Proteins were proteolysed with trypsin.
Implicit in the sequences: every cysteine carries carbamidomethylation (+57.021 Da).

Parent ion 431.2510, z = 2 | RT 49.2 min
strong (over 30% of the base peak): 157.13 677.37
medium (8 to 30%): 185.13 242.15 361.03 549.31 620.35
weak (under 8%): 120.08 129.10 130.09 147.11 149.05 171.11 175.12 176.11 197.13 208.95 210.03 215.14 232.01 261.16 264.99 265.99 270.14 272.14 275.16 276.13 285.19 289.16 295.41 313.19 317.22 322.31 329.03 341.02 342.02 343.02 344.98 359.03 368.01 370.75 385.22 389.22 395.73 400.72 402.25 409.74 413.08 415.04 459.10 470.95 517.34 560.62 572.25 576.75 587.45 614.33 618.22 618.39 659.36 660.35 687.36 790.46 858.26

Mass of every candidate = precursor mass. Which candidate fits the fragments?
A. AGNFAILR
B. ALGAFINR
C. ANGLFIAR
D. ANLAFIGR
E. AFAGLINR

Final answer: B, ALGAFINR. Matched b and y fragment ions: 3 for A, 12 for B, 3 for C, 3 for D and 5 for E.

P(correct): 0.99
Peak labels:
120.08 imm(F)
157.13 a2
171.11 internal LG
175.12 y1
185.13 b2
242.15 b3
261.16 internal FI
272.14 y2-NH3
275.16 y4^2
276.13 internal GAF
285.19 a4
289.16 y2
313.19 b4
385.22 y3-NH3
389.22 internal LGAF
395.73 y7^2
402.25 y3
549.31 y4
620.35 y5
660.35 y6-NH3
677.37 y6
790.46 y7